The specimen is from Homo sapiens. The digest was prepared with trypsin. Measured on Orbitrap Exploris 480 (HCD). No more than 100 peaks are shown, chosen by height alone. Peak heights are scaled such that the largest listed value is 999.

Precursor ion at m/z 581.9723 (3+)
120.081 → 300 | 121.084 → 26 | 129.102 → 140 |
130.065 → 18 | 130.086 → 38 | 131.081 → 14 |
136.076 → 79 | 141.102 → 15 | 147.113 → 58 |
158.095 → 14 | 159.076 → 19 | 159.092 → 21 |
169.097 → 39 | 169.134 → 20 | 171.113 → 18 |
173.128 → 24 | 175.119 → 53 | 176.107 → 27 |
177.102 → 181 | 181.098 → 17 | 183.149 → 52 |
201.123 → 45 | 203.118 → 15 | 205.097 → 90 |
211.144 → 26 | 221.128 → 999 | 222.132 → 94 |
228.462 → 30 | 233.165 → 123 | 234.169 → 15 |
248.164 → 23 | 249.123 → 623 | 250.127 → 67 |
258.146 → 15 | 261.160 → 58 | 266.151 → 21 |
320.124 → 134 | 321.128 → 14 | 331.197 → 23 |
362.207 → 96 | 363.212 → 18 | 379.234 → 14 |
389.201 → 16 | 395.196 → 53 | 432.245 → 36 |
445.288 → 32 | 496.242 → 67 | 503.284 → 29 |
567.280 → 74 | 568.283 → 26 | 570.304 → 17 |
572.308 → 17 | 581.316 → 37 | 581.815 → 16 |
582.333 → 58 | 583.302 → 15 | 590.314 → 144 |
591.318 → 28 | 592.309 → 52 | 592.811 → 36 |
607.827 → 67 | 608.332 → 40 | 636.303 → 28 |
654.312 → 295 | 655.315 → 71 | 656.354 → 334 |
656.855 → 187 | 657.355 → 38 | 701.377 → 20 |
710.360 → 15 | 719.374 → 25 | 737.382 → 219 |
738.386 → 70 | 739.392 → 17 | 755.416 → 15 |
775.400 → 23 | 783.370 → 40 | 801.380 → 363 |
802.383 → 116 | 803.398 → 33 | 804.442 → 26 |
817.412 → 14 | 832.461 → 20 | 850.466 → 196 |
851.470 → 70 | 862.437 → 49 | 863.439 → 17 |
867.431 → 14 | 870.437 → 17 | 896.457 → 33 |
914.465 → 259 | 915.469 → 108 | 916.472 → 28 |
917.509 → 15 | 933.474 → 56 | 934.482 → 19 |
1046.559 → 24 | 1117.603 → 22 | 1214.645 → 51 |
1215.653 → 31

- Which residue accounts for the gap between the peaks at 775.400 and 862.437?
  The spacing of 87.037 matches serine (S), whose residue mass is 87.032.

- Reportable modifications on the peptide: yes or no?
  None to report.

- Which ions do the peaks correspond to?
  147.11 is y1+ +K | 445.29 is y4+ +AAR | 775.40 is y8+ | 862.44 is y9+ +S | 933.47 is y10+ +A | 1046.56 is y11+ +L | 1117.60 is y12+ +A | 1214.65 is y13+ +P | 607.83 is y13++ | 656.35 is y14++ +P | 205.10 is b2+ +GF | 320.12 is b3+ +D | 129.10 is y1-H2O+ | 130.09 is y1-NH3+ | 177.10 is a2+ | 266.15 is int(PPA) | 379.23 is int(LPPA) | 120.08 is imm. F | 121.08 is imm. F isotope | 321.13 is b3+ isotope | 608.33 is y13++ isotope | 656.86 is y14++ isotope | 657.36 is y14++ 2nd isotope | 863.44 is y9+ isotope | 934.48 is y10+ isotope | 1215.65 is y13+ isotope

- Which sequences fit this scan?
  GFDLPPALASGSADAARK (prob. 0.99)
Looks chimeric with: TFLFSATM[Oxidation]TK, charge 2, m/z 581.79; its peaks: 249.12 is b2+ | 362.21 is b3+ | 395.20 is y3+ | 496.24 is y4+ | 567.28 is y5+ | 654.31 is y6+ | 801.38 is y7+ | 914.47 is y8+